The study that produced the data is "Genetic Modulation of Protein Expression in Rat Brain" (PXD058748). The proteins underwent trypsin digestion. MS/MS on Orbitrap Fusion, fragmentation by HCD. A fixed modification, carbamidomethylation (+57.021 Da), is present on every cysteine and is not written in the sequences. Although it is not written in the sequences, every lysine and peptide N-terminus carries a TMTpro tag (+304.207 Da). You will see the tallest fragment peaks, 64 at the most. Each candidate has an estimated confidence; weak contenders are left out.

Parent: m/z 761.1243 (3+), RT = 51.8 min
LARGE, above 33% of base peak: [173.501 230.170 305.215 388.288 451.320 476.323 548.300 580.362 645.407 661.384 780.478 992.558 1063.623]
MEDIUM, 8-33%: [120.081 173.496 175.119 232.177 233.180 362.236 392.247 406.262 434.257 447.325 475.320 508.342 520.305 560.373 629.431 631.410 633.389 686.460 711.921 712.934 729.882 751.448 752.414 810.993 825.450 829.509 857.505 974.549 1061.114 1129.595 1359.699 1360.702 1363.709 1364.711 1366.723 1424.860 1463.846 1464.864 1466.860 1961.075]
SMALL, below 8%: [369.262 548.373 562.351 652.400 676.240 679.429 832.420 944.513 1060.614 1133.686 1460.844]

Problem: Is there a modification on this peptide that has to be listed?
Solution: No, there is none to report.

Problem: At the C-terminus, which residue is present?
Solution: Residue: lysine (K).

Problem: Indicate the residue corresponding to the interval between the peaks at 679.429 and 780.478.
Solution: The gap equals 101.049 and corresponds to threonine (T), which has a residue mass of 101.048.

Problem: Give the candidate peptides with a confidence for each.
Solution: ENLPVKPDTVEK [99%]

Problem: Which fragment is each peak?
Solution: 451.320 is y1 | 580.362 is y2 | 679.429 is y3 | 780.478 is y4 | 992.558 is y6 | 1424.860 is y7 | 712.934 is y7^2 | 810.993 is y9^2 | 434.257 is b1 | 548.300 is b2 | 661.384 is b3 | 857.505 is b5 | 645.407 is b6^2 | 751.448 is b8^2 | 562.351 is y2-H2O | 974.549 is y6-H2O | 406.262 is a1 | 520.305 is a2 | 633.389 is a3 | 829.509 is a5 | 629.431 is int. PVK | 305.215 is intact tag